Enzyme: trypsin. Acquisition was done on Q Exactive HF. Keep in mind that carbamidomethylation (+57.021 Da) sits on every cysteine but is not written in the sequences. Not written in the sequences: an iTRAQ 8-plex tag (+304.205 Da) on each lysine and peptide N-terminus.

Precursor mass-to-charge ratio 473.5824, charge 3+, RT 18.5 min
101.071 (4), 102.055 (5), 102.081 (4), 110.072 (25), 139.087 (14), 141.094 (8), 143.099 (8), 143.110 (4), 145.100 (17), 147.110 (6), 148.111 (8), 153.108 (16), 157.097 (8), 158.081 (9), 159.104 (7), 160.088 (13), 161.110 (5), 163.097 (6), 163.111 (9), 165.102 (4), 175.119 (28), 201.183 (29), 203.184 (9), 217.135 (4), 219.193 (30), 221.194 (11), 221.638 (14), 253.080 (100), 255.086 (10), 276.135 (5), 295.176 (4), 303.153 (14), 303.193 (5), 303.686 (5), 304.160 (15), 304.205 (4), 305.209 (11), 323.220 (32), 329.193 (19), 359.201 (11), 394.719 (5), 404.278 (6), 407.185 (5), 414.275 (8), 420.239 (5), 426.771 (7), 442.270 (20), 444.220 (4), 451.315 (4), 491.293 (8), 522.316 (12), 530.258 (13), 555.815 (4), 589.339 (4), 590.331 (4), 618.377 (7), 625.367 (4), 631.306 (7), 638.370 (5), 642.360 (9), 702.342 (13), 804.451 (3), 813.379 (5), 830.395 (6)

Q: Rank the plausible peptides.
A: HFQATPEER
Match confidence: near certain, 99%
Not ruled out: none close

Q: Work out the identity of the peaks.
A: 101.071 is imm(Q), 102.055 is imm(E), 110.072 is imm(H), 175.119 is y1, 221.638 is b1++, 295.176 is b2++, 304.160 is y2, 305.209 is cleaved tag, 359.201 is b3++, 394.719 is b4++, 407.185 is y7-NH3++, 414.275 is a1, 442.270 is b1, 530.258 is y4, 589.339 is b2, 631.306 is y5, 702.342 is y6, 813.379 is y7-NH3, 830.395 is y7